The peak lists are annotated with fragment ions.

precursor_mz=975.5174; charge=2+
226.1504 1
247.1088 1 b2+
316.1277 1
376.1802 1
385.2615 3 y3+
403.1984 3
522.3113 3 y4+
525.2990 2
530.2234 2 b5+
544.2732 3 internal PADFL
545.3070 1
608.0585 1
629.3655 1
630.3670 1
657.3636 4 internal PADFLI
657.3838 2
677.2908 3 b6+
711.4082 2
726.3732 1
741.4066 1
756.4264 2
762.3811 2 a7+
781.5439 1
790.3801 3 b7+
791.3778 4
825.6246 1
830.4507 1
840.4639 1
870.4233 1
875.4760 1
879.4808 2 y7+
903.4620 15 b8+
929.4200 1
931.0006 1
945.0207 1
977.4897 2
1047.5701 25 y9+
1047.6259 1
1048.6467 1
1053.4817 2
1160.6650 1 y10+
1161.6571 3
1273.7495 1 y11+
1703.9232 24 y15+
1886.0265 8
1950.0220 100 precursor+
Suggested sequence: M[Oxidation]VPADFLIPAQTQHPIR
ID confidence: very strong
Alternatives: n/a
Calculated mass: 1949.0193 Da | Intensity explained: 79% | Backbone bonds with an ion: 8 of 16 | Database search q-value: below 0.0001 | Order not fixed by the main ion series: M1-V2, P3-D5, P9-A10, Q11-Q13, P15-R17

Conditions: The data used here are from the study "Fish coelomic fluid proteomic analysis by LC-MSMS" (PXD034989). The proteins were cleaved with trypsin. The data come from timsTOF Pro.